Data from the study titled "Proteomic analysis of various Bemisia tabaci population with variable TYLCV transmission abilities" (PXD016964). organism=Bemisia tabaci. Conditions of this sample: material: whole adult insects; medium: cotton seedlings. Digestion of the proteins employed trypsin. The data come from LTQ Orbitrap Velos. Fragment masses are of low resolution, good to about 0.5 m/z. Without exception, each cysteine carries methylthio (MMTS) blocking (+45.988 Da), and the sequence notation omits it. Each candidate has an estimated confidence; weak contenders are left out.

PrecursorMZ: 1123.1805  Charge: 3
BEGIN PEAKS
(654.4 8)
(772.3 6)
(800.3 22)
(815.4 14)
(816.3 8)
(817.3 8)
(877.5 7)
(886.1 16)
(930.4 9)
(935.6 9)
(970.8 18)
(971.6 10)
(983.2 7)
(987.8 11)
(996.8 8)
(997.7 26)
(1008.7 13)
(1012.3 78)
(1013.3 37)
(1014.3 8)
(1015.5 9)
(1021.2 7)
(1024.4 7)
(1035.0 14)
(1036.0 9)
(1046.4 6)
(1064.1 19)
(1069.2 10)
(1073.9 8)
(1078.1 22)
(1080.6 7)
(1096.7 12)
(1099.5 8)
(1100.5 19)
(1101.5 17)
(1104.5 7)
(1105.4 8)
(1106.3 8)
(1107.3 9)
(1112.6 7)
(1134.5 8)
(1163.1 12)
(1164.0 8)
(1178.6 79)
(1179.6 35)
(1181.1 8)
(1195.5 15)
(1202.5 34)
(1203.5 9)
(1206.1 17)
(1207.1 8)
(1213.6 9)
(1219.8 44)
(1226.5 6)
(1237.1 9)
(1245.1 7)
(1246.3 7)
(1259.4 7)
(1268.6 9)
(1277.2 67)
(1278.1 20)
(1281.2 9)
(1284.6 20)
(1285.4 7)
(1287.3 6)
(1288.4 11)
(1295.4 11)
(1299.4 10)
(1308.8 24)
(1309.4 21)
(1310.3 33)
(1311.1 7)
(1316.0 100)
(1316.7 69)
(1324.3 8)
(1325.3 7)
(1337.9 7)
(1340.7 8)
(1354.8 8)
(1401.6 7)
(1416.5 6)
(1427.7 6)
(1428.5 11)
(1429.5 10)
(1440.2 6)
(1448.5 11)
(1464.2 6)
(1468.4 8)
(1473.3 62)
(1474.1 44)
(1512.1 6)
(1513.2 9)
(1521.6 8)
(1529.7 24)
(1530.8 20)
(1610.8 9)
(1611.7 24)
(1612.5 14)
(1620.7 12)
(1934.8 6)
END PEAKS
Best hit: GREEQAEPDGTEEGERVATLLGIDCQDLYK (prob. 99%)
PTMs: only the fixed ones
Calculated mass: 3366.5344 Da
Precursor error: -4.4 ppm
Explained intensity: 44%
Bond coverage: 18 of 29
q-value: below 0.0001
Precursor neutral mass: 3366.520 Da
Peak identities:
772.3	a(7)
800.3	b(7)
815.4	y(6)
816.3	y(6)+i
886.1	b(16)^2
930.4	y(7)
935.6	b(17)^2
970.8	y(17)^2 or b(18)^2
1012.3	b(9)
1013.3	b(9)+i
1035.0	y(18)^2
1078.1	b(20)^2
1099.5	y(19)^2
1100.5	y(9)
1101.5	y(9)+i
1134.5	b(21)^2
1163.1	b(22)^2
1178.6	y(21)^2
1195.5	y(10)-18
1213.6	y(10)
1219.8	b(23)^2
1277.2	b(24)^2
1284.6	y(23)^2
1299.4	b(12)
1427.7	y(12)
1428.5	b(13)
1429.5	b(13)+i
1448.5	y(26)^2
1464.2	b(27)-18^2
1473.3	b(27)^2
1513.2	y(27)^2
1529.7	b(28)^2
1611.7	b(29)^2